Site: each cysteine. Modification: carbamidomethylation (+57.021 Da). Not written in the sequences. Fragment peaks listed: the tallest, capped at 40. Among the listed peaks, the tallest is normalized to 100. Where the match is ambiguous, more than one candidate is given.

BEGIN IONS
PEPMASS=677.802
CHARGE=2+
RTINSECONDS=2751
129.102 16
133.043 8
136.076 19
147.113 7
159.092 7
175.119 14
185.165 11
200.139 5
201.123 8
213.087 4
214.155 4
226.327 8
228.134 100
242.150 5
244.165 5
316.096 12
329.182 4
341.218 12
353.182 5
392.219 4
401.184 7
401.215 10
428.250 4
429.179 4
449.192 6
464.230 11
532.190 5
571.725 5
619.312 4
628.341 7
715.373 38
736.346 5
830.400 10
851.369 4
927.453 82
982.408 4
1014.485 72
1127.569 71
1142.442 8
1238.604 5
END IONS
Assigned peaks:
  147.113 y1 +K
  736.346 y5
  851.369 y6 +D
  982.408 y7 +M
  1142.442 y8 +C
  571.725 y8^2
  129.102 y1-H2O
  185.165 a2
  133.043 immonium C(cam)
  159.092 immonium W
Best candidate: VLCMDWCKDK, 0.90
Mods: only the fixed ones
Monoisotopic mass: 1353.5880 Da
Share of listed intensity explained: 12%
Bond coverage: 5 of 9
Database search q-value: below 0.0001
Protein match: Guanine nucleotide-binding protein subunit beta-5 (Gnb5, P62882)
Location: 66-75
Order taken from the database: V1-L2, W6-D9
Another precursor seems to contribute: VQISPDSGGLPER (2+), giving y1 175.119, b2 228.134, b3 341.218, y3 401.215, b4 428.250, y6 628.341, y7 715.373, y8 830.400, y9 927.453, y10 1014.485, y11 1127.569

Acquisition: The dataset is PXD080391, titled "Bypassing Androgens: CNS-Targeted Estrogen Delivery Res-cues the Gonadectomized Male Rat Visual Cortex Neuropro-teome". This one is from Rattus norvegicus. Recorded for this sample: strain: Brown Norway; material: visual cortex; treatment: orchiectomy. Protease used: trypsin. Instrument used: Orbitrap Exploris 480.